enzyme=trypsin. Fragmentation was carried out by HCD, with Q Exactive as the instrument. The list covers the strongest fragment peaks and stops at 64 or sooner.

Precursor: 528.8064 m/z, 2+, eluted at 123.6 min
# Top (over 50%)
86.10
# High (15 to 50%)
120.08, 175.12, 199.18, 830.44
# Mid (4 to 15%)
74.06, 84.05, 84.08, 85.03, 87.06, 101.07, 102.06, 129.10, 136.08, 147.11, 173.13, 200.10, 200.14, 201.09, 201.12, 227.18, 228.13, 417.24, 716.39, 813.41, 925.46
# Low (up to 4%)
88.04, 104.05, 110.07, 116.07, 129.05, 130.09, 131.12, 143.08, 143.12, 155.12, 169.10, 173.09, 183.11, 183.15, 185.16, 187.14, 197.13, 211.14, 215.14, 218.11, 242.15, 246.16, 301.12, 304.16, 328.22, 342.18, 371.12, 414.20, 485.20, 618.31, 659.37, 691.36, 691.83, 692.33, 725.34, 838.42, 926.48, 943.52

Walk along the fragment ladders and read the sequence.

Charge 2+ and m/z 528.8064 put the neutral mass of the precursor at 1055.598 Da.

y ladder, starting at 19.018 for water plus a proton, read from the C-terminus:
y1 175.12: +156.10 = R
y2 304.16: +129.04 = E
y3 417.24: +113.08 = L/I
y5 659.37: +242.13 = a gap that may be E + L/I, or K + N (this step gives no order)
y6 716.39: +57.02 = G
y7 830.44: +114.05 = N
y8 943.52: +113.08 = L/I
Going from the last y ion to the whole peptide (MH+): 113.09 = L/I

So far the sequence reads LLNG(242.13 Da)LER, with masses in place of the unread parts. Any L could be I.

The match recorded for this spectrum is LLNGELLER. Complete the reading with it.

The gap of 242.13 is EL, calculated 242.127.
Peptide mass: 1055.598 Da (calculated).

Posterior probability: 0.99
Marked peaks: y(1) (175.12); y(2) (304.16); y(3) (417.24); y(5) (659.37); y(6) (716.39); y(7) (830.44); y(8) (943.52); b(2) (227.18); y(7)-NH3 (813.41); a(2) (199.18); internal-LN-CO (200.14); internal-LN (228.13); internal-NGE (301.12); internal-LNGE (414.20); immonium E-H2O (84.05); immonium L/I (86.10); immonium N (87.06); immonium E (102.06)